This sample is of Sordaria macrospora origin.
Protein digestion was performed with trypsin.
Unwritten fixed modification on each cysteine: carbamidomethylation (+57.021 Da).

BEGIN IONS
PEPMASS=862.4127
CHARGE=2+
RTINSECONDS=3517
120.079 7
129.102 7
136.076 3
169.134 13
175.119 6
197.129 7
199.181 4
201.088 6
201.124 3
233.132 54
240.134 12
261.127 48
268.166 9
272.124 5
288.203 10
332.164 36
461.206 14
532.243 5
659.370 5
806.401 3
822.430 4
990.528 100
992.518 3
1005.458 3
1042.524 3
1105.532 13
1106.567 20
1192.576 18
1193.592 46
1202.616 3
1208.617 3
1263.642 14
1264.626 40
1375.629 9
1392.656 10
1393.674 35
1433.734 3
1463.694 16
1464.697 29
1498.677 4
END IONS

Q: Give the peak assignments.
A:
136.08: imm(Y)
175.12: y1
197.13: b2-CH4SO
201.09: AE internal
233.13: a2
261.13: b2
268.17: b3-CH4SO
272.12: AEA internal
288.20: y2
332.16: b3
461.21: b4
532.24: b5
659.37: y5
822.43: y6
990.53: y8
1105.53: y9
1192.58: y10
1263.64: y11
1375.63: y12-NH3
1392.66: y12
1463.69: y13

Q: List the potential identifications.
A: M[Oxidation]LAEASDPAYLEEIR, 0.99

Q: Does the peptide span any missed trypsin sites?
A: None were missed.

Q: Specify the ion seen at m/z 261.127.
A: Assignment for m/z 261.127: b2, i.e. the first 2 residues (ML), charge 1+.

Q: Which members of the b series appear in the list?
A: b2, b3, b4 and b5.

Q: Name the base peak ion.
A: Ion y8 is the peak at m/z 990.528: the last 8 residues (PAYLEEIR), charge 1+.